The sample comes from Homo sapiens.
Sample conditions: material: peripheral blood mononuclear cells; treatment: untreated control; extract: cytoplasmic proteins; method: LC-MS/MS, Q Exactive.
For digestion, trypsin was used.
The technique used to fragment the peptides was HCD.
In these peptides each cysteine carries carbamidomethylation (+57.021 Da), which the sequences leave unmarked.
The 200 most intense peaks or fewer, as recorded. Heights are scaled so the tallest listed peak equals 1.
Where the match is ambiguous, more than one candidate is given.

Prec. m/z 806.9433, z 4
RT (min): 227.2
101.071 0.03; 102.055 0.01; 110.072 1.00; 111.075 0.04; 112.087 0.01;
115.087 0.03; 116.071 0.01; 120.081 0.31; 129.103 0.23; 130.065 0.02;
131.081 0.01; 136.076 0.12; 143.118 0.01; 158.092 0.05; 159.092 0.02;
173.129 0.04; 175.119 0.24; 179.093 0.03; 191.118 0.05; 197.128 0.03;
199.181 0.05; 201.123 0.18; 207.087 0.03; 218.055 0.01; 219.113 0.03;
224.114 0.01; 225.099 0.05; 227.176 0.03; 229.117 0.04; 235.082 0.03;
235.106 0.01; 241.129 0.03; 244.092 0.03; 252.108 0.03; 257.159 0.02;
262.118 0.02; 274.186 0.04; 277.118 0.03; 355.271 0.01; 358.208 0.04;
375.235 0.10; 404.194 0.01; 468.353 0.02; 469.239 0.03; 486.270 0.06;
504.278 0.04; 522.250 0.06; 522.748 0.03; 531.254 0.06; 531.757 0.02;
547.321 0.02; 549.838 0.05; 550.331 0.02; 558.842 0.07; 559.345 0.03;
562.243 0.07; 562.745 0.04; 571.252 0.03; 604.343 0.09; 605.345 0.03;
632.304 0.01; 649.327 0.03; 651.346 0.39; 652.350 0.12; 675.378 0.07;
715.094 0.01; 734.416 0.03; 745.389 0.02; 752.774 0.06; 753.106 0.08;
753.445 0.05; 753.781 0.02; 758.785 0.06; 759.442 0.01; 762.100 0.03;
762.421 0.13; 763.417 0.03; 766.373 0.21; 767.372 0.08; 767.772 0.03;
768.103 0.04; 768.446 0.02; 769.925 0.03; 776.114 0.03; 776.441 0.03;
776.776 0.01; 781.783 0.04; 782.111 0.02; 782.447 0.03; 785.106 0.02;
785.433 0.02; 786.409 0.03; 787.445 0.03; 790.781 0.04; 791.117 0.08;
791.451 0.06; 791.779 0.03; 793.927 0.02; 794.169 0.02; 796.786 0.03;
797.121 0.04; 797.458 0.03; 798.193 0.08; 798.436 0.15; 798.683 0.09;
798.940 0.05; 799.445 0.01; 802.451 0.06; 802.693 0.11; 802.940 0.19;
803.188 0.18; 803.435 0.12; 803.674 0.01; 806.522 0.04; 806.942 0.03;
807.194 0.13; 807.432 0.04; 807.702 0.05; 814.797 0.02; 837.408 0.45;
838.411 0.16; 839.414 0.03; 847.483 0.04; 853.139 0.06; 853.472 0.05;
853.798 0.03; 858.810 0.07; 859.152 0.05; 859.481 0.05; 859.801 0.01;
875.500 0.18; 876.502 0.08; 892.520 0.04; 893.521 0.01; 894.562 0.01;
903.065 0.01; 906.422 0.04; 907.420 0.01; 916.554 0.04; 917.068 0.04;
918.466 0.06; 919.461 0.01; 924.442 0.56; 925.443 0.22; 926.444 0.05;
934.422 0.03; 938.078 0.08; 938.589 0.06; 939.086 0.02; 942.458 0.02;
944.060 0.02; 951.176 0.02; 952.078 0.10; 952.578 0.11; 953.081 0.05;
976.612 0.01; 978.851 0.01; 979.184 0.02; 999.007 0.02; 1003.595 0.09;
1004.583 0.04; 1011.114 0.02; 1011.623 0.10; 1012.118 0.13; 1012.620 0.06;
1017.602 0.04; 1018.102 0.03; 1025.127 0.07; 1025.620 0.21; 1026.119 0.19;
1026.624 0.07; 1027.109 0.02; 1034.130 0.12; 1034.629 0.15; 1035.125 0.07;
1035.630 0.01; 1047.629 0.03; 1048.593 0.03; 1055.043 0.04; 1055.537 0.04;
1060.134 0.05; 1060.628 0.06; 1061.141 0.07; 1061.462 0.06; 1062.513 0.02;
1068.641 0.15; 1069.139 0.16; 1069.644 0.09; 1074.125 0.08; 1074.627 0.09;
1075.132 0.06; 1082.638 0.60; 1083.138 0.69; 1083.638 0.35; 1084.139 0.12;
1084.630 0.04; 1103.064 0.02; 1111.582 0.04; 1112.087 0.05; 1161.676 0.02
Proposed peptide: DITRYLIKLLLLRGYAFNHSADFETVR
Estimated probability: 0.99
Close rivals: none
PTMs: none
Monoisotopic mass: 3223.7506 Da
Error: -2.0 ppm
Bond coverage: 19 of 26
From protein: Actin-related protein 2 (ACTR2, P61160)
Protein positions: 188-214
Precursor neutral mass: 3223.744 Da
Order not shown by the fragments: D1-I2, T3-R4, L10-Y15
Peaks accounted for: 110.07 is H immonium, 1083.14 is b18++ M+1, 1082.64 is b18++, 924.44 is y8, 837.41 is y7, 651.35 is y5, 1083.64 is b18++ M+2, 120.08 is F immonium, 175.12 is y1, 925.44 is y8 M+1, 766.37 is y6, 1025.62 is b17++, 1026.12 is b17++ M+1, 802.94 is parent-NH3++++ M+1, 803.19 is parent-NH3++++ M+2, 201.12 is a2, 875.50 is b7, 838.41 is y7 M+1, 762.42 is b6, 1084.14 is b18++ M+3, 652.35 is y5 M+1, 136.08 is Y immonium, 803.44 is parent-NH3++++ M+3, 952.58 is b16++ M+1, 802.69 is parent-NH3++++, 375.24 is y3, 952.08 is b16++, 1074.63 is b18-NH3++ M+1, 1003.60 is b8, 1074.13 is b18-NH3++, 767.37 is y6 M+1, 876.50 is b7 M+1, 558.84 is b9++, 1026.62 is b17++ M+2, 858.81 is b22+++, 531.25 is y9++, 486.27 is b4, 1075.13 is b18-NH3++ M+2, 802.45 is parent-H2O++++, 522.25 is y9-H2O++, 859.15 is b22+++ M+1, 158.09 is y1-NH3, 199.18 is internal LI-CO, 191.12 is internal AF-CO, 549.84 is b9-H2O++, 859.48 is b22+++ M+2, 953.08 is b16++ M+2, 225.10 is internal HS, 926.44 is y8 M+2, 1112.09 is y19++ M+1, 111.08 is H immonium M+1, 768.10 is b19+++ M+1, 906.42 is y8-H2O, 504.28 is y4, 274.19 is y2, 229.12 is b2, 1055.54 is y18++ M+1, 1111.58 is y19++, 1055.04 is y18++, 358.21 is y3-NH3, 916.55 is b15++, 797.12 is b20+++ M+1, 559.35 is b9++ M+1, 806.94 is parent++++, 227.18 is internal LI, 767.77 is b19+++, 649.33 is b5, 277.12 is internal FE, 797.46 is b20+++ M+2, 252.11 is internal NH, 734.42 is a6, 219.11 is internal AF, 522.75 is y9-H2O++ M+1, 469.24 is b4-NH3, 839.41 is y7 M+2, 796.79 is b20+++, 207.09 is internal HS-H2O, 550.33 is b9-NH3++, 531.76 is y9++ M+1, 262.12 is internal FN, 468.35 is internal LIKL, 257.16 is y2-NH3, 745.39 is b6-NH3, 1103.06 is y19-NH3++, 355.27 is internal LIK, 102.06 is E immonium, 632.30 is b5-NH3, 112.09 is R-NH3 immonium, 907.42 is y8-H2O M+1, 235.11 is internal YA, 224.11 is internal NH-CO